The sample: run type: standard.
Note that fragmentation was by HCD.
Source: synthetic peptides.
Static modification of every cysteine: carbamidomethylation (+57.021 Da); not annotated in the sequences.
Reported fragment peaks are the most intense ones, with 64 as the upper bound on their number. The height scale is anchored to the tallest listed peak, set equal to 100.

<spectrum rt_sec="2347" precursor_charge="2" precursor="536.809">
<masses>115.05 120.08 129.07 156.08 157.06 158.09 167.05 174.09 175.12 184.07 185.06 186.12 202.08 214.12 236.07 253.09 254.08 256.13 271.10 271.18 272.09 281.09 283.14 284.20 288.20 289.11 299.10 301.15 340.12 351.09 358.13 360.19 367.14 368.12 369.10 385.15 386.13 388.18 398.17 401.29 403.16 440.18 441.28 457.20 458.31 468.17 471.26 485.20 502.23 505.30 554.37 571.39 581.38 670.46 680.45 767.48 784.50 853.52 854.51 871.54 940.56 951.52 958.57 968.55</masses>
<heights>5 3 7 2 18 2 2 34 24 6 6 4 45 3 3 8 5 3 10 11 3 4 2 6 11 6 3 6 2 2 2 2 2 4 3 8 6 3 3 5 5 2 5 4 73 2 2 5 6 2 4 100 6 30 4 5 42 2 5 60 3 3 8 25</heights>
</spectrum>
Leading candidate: NSSNVLGIIR [0.99]
Calculated mass: 1071.6037 Da
Intensity explained: 81%
Neutral mass: 1071.603 Da
Interpreted peaks:
- y1, 175.12
- y2, 288.20
- y3, 401.29
- y4, 458.31
- y5, 571.39
- y6, 670.46
- y7, 784.50
- y8, 871.54
- y9, 958.57
- b2, 202.08
- b3, 289.11
- b4, 403.16
- b5, 502.23
- y1-NH3, 158.09
- y2-NH3, 271.18
- y4-NH3, 441.28
- y5-NH3, 554.37
- y7-NH3, 767.48
- y8-H2O, 853.52
- y8-NH3, 854.51
- y9-H2O, 940.56
- b2-H2O, 184.07
- b2-NH3, 185.06
- b3-H2O, 271.10
- b3-NH3, 272.09
- b4-H2O, 385.15
- b4-NH3, 386.13
- b5-NH3, 485.20
- a2, 174.09
- NV-CO internal, 186.12
- NV internal, 214.12
- SNV-H2O internal, 283.14
- LGI internal, 284.20
- SNV internal, 301.15
- SSNV internal, 388.18